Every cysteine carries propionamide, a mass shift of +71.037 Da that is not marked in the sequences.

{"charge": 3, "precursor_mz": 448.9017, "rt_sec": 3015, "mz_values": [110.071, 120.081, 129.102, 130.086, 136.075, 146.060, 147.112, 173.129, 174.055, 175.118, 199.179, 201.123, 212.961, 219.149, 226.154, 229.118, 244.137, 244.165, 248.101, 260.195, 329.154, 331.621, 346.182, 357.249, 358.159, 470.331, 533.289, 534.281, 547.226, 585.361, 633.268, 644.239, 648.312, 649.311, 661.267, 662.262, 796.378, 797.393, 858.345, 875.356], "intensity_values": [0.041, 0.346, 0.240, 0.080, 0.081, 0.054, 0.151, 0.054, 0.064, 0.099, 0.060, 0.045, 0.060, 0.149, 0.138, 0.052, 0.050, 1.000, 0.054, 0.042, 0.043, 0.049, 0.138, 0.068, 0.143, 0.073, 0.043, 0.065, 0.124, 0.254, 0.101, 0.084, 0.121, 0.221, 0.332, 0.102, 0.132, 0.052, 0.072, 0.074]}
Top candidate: GRDW[Dioxidation]NVDLIPK, 0.90
Mods: dioxidation on W4; Calculated monoisotopic mass: 1343.6834 Da; Mass error: -0.1 ppm; Intensity explained: 57%; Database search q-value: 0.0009
Annotation: y1 = 147.112; y2 = 244.165; y3 = 357.249; y4 = 470.331; y5 = 585.361; b3 = 329.154; b4 = 547.226; b5 = 661.267; b7 = 875.356; y1-H2O = 129.102; y1-NH3 = 130.086; y2-H2O = 226.154; b5-NH3 = 644.239; b7-NH3 = 858.345; a5 = 633.268; internal DL-CO = 201.123; internal DL = 229.118

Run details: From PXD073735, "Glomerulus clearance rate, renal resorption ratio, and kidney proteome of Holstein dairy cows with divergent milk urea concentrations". organism=Bos taurus. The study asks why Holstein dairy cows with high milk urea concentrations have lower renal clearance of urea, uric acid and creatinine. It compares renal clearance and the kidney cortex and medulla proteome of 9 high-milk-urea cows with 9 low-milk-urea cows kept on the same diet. Cleaved with trypsin. MS instrument: Q Exactive HF.